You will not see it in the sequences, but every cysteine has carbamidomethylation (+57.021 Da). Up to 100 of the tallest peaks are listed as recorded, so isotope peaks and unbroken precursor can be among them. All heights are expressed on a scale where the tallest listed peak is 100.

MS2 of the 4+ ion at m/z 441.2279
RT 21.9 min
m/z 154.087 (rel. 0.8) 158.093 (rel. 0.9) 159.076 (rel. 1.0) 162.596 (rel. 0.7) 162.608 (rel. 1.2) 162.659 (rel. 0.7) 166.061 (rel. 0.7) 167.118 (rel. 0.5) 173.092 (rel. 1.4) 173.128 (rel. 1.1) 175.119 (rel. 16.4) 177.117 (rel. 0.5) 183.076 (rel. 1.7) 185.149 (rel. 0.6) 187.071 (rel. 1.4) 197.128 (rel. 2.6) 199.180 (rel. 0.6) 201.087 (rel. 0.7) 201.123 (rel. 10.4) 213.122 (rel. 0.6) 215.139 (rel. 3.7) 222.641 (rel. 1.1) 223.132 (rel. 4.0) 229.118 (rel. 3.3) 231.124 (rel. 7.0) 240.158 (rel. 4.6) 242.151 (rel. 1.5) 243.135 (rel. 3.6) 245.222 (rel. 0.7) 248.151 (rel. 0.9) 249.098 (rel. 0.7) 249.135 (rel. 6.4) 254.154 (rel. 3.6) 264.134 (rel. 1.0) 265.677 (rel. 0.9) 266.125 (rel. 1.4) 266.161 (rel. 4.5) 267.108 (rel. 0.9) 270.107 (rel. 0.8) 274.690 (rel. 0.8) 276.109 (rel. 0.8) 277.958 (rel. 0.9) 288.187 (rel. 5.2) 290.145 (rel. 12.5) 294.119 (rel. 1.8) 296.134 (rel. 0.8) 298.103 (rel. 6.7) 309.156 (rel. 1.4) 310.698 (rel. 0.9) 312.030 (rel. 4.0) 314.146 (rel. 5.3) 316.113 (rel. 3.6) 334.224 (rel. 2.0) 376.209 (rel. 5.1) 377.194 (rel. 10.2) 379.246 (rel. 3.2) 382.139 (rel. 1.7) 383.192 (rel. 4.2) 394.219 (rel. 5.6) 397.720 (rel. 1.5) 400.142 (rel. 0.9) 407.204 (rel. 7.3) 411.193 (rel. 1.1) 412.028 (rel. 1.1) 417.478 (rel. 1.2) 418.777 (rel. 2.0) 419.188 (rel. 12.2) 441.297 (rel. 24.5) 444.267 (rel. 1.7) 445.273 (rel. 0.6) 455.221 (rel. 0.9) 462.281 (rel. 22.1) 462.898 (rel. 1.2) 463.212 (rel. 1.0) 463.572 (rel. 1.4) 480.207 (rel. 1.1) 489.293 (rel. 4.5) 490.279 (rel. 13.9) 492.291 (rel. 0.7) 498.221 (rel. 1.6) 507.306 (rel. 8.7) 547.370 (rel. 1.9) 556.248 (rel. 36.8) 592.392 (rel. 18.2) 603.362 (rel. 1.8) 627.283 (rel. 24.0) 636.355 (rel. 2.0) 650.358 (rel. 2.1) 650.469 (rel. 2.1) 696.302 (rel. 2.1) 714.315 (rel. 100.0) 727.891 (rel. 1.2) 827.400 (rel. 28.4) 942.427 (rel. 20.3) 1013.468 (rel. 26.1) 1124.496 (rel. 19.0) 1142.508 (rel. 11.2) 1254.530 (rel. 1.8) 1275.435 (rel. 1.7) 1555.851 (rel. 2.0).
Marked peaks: y1-NH3 158.093; int SA 159.076; int EA-CO 173.092; int IS-CO 173.128; y1 175.119; int EA-H2O 183.076; int AD 187.071; int EA 201.087; int IS 201.123; int LE-CO 215.139; int DI 229.118; int QL 242.151; int LE 243.135; b2-H2O 248.151; int HE-H2O 249.098; b2-NH3 249.135; b4²⁺ 254.154; int HQ 266.125; b2 266.161; int HE 267.108; y2 290.145; int SAH 296.134; int EAD-H2O 298.103; b5²⁺ 310.698; y5²⁺ 314.146; int EAD 316.113; b3-H2O 376.209; b3-NH3 377.194; b3 394.219; y3 419.188; b4-H2O 489.293; b4-NH3 490.279; int HQLL 492.291; b4 507.306; y4 556.248; b5-NH3 603.362; y5 627.283; y6-H2O 696.302; y6 714.315; y7 827.400; y8 942.427; y9 1013.468; y10-H2O 1124.496; y10 1142.508
Candidates, best first:
1. KHQLLEADISAHEDR [99%]
Modifications: none; Molecular formula: C74H120N24O26; Theoretical neutral mass: 1760.8806 Da; Intensity explained: 73%; Bonds covered: 13 of 14; Precursor neutral mass: 1760.882 Da; Order not fixed by the main ion series: K1-H2

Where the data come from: The sample derives from Carassius carassius. Sample conditions: material: brain; extract: phosphopeptides (TiO2 enrichment). The protease here was trypsin. Mass spectrometer: Q Exactive.